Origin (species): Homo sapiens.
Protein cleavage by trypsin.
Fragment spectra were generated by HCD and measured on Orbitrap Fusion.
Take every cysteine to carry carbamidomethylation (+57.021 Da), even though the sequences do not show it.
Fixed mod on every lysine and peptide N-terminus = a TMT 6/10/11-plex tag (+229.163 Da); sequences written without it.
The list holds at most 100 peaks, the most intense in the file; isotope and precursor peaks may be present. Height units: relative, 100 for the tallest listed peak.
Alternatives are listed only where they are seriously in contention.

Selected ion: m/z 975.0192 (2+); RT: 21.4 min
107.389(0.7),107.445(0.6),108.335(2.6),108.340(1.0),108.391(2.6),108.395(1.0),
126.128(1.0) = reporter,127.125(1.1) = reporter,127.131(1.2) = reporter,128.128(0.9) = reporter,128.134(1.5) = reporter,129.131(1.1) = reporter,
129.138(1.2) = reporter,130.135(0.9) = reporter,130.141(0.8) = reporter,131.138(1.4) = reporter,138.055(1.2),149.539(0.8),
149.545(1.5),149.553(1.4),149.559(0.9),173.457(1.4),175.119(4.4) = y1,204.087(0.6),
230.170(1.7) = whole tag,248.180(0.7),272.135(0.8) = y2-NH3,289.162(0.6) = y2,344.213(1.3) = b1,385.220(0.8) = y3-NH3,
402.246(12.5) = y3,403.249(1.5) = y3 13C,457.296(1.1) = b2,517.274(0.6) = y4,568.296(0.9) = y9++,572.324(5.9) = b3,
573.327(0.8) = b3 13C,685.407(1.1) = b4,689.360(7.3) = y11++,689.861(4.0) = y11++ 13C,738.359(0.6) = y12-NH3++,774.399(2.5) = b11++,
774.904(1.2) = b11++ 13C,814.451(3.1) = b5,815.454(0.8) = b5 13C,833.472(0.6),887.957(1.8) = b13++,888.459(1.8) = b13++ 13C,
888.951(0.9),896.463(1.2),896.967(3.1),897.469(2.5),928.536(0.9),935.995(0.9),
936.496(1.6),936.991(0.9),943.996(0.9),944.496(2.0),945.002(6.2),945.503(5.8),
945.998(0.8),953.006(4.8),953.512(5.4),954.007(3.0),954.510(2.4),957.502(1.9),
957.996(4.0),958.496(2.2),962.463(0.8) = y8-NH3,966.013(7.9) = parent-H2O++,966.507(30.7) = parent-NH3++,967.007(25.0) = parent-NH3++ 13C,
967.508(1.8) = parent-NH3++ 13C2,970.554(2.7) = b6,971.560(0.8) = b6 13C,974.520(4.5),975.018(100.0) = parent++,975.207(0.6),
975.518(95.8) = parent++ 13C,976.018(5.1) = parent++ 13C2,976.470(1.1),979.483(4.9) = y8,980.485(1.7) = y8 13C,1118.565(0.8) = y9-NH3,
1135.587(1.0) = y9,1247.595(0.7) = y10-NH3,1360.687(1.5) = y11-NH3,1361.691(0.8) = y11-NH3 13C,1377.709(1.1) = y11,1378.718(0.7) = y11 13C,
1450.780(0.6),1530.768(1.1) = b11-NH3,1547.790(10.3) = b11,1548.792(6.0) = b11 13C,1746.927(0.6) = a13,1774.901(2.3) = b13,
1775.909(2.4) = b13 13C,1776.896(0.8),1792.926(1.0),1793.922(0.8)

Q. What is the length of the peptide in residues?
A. Residues: 14.

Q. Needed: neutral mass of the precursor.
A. 1948.024 Da, obtained as 2 × (m/z − 1.00728).

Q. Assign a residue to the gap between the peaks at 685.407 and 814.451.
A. The residue mass of glutamate (E) is 129.043, which matches the gap of 129.044.

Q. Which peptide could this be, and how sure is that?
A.
  NLDIERPTYTN[Deamidated]LNR 0.99